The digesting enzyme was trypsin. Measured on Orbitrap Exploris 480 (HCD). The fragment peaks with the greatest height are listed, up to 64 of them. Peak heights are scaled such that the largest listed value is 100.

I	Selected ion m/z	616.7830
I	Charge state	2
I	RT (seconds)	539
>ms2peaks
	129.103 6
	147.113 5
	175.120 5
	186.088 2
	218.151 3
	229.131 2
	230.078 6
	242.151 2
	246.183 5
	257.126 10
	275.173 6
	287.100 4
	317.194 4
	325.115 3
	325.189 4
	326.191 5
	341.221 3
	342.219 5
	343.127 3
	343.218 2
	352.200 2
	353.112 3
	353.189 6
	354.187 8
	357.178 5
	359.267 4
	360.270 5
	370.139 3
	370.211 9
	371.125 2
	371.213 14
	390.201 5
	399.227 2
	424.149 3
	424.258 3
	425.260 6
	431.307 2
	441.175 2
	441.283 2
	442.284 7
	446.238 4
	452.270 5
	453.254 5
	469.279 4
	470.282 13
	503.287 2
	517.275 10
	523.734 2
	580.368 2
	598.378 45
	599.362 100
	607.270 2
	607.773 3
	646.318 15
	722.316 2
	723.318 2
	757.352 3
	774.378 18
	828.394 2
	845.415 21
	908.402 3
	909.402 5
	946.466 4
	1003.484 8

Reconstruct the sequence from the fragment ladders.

With m/z 616.7830 and charge 2+, the precursor has a neutral mass of 1231.551 Da.

y ladder, read from the C-terminal end, beginning with water plus a proton (19.018):
y1 175.120: +156.102 = R
y3 317.194: +142.074 = tentatively A + A
y4 446.238: +129.044 = E
y5 517.275: +71.037 = A
y6 646.318: +129.043 = E
y7 774.378: +128.060 = Q
y8 845.415: +71.037 = A
y9 946.466: +101.051 = T
y10 1003.484: +57.018 = G
Last y ion to whole peptide (MH+): 229.07 = perhaps D + N (order unknown)

We read the b series from the N-terminus, starting from a proton (1.007):
b2 230.078: +229.071 = perhaps D + N (order unknown)
b3 287.100: +57.022 = G

Reading, N- to C-terminus: [229.071 Da]GTAQEAE[142.074 Da]R (unresolved stretches are given as masses).

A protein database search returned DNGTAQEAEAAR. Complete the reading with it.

The gap of 229.071 is DN, calculated 229.070.
The gap of 142.074 is AA, calculated 142.074.
Its calculated mass is 1231.543 Da, and the precursor gives 1231.551.

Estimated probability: 99%
Peak identities: y1 at 175.120, y3 at 317.194, y4 at 446.238, y5 at 517.275, y6 at 646.318, y7 at 774.378, y8 at 845.415, y9 at 946.466, y10 at 1003.484, b2 at 230.078, b3 at 287.100, y2-NH3 at 229.131, y7-NH3 at 757.352, y8-NH3 at 828.394, b4-H2O at 370.139, b4-NH3 at 371.125, b5-H2O at 441.175, precursor-H2O^2 at 607.773